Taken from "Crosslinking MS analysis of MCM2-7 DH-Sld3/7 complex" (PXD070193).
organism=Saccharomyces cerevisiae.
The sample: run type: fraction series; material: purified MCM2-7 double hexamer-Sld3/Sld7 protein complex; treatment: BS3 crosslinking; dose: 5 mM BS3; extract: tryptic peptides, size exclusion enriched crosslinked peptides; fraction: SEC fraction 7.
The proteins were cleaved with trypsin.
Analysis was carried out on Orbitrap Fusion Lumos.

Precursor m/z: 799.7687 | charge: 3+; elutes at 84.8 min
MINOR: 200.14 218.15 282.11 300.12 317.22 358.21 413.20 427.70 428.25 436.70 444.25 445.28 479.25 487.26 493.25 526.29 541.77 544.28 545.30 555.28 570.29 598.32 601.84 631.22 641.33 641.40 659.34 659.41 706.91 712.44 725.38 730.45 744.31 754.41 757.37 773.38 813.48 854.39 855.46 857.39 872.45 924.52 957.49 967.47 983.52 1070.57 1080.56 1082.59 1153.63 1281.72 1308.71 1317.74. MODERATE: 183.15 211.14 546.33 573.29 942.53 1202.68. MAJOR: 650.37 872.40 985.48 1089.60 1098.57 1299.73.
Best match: KLSDEPSDIIPLFET(-h2o)AITQVAK (confidence 85%); alternatively KLSDEPSDIIPLFE(-h2o)TAITQVAK (confidence 5%)
Too few site-determining ions to place the modification firmly.
Precursor mass error: +0.2 ppm | Bonds covered: 16 of 21 | From protein: Minichromosome maintenance protein 5 (MCM5, P29496) | Position in protein: 78-99 | Protein's organism: Saccharomyces cerevisiae | Residues whose order the peaks leave open: K1-D4, P6-S7, A21-K22
Ions assigned, assuming the first: 218.15 is y2 | 317.22 is y3 | 445.28 is y4 | 546.33 is y5 | 659.41 is y6 | 730.45 is y7 | 813.48 is y8 | 942.53 is y9 | 1089.60 is y10 | 545.30 is y10(2+) | 1202.68 is y11 | 601.84 is y11(2+) | 1299.73 is y12 | 650.37 is y12(2+) | 706.91 is y13(2+) | 444.25 is b4 | 573.29 is b5 | 757.37 is b7 | 872.40 is b8 | 436.70 is b8(2+) | 985.48 is b9 | 493.25 is b9(2+) | 1098.57 is b10 | 598.32 is b11(2+) | 1308.71 is b12 | 200.14 is y2-18 | 428.25 is y4-17 | 641.40 is y6-18 | 712.44 is y7-18 | 924.52 is y9-18 | 1281.72 is y12-18 | 555.28 is b5-18 | 854.39 is b8-18 | 427.70 is b8-18(2+) | 967.47 is b9-18 | 1080.56 is b10-18 | 957.49 is a9 | 1070.57 is a10 | 183.15 is int(IP-28) | 211.14 is int(IP) | 282.11 is int(PSD-18) | 300.12 is int(PSD) | 358.21 is int(PLF) | 413.20 is int(PSDI) | 487.26 is int(PLFE) | 526.29 is int(PSDII) | 570.29 is int(PLFET(-h2o)) | 641.33 is int(PLFET(-h2o)A)